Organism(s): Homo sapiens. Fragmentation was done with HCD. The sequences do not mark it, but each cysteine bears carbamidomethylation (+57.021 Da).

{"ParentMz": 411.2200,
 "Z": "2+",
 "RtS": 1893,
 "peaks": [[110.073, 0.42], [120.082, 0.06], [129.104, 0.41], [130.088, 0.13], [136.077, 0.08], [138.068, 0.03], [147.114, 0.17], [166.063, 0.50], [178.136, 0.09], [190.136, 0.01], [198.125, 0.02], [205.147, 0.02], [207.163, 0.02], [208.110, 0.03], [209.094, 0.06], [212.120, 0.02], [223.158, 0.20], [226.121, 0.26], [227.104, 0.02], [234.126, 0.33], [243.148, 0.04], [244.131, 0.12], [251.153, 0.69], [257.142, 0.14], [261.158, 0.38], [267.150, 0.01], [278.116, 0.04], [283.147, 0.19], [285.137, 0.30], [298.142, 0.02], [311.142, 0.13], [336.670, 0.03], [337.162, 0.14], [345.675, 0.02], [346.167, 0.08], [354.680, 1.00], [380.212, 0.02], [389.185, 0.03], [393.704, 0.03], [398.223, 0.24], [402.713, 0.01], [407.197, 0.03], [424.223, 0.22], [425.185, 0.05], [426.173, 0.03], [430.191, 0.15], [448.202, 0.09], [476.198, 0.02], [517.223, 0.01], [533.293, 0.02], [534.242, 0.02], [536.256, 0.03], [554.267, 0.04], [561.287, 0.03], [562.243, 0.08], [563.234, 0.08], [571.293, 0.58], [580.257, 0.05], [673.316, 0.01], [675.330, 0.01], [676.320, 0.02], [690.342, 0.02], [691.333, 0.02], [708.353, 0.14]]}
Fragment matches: y5++ 354.680, b2 251.153, y4 571.293, Imm-H 110.073, y1-H2O 129.104, y2 261.158, int. HF 285.137, b3 398.223, y3 424.223, a2 223.158, int. FY-CO 283.147, y1 147.114, y5 708.353, int. HF-CO 257.142, y1-NH3 130.088, int. FY 311.142, y2-NH3 244.131, int. HFY 448.202, Imm-Y 136.077, y5-NH3++ 346.167, int. HFYN 562.243, Imm-F 120.082, int. FYN 425.185, y2-H2O 243.148, y4-NH3 554.267, int. YN 278.116, y3-NH3 407.197, b4 561.287, y5-NH3 691.333, b3-H2O 380.212, a4 533.293, b5 675.330, precursor-NH3++ 402.713
First choice: IHFYNK, probability 90%
Explained intensity: 74%; Measured neutral mass: 820.425 Da